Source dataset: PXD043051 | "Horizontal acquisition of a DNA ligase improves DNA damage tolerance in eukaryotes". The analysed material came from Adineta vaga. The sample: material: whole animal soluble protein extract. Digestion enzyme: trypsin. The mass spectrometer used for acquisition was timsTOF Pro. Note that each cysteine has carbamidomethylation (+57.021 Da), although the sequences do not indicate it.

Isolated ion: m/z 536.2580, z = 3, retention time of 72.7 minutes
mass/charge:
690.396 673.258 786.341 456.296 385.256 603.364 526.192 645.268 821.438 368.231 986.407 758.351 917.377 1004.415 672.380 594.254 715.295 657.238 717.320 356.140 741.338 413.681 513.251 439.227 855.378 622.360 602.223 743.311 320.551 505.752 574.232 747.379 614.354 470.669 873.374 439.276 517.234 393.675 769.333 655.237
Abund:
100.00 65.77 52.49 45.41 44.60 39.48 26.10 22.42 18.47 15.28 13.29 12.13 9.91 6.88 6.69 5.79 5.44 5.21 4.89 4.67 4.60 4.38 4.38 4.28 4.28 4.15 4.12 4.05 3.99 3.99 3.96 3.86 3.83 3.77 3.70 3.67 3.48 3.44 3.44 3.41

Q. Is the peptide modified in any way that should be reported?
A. Nope.

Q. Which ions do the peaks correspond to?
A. 385.256 is y3, 456.296 is y4, 603.364 is y5, 690.396 is y6, 821.438 is y7, 526.192 is b5, 673.258 is b6, 786.341 is b7, 393.675 is b7++, 917.377 is b8, 1004.415 is b9, 368.231 is y3-NH3, 672.380 is y6-H2O, 655.237 is b6-H2O, 986.407 is b9-H2O, 758.351 is a7

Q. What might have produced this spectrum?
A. ASDHDFLMSFAPLR
Match confidence: high

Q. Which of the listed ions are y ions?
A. y3, y4, y5, y6 and y7.

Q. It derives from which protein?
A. Exosome complex component 10 homolog (IZO911_LOCUS19127, A0A814ITE9, Adineta steineri), residues 43 to 56 (shared; other genes: 7).